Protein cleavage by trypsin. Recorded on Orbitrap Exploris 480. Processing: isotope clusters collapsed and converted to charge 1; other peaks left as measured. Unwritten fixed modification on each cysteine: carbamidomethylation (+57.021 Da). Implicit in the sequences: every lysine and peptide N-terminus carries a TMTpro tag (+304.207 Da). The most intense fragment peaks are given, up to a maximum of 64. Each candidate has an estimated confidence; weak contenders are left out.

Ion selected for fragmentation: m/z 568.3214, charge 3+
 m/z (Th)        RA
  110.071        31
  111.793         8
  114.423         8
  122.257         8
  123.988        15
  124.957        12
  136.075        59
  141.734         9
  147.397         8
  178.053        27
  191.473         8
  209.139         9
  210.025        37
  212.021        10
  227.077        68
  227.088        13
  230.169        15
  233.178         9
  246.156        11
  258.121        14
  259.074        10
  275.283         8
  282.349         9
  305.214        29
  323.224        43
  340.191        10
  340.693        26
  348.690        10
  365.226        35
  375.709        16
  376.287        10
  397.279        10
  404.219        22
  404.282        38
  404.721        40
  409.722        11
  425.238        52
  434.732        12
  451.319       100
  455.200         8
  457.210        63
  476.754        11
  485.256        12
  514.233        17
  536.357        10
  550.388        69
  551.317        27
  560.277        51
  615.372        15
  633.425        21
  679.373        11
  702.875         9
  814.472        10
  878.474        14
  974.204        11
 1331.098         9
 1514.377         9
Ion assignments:
451.319 → y1
550.388 → y2
404.282 → b1
551.317 → b2
679.373 → b3
878.474 → b6
633.425 → y3-CH4SO
814.472 → b6-CH4SO
376.287 → a1
305.214 → intact tag
Call: VM(ox)QAGAQM(ox)VK
Confidence: 0.99
Modified residues: oxidation on M2 and oxidation on M8 | Error: +1.2 ppm | Bond coverage: 6 of 9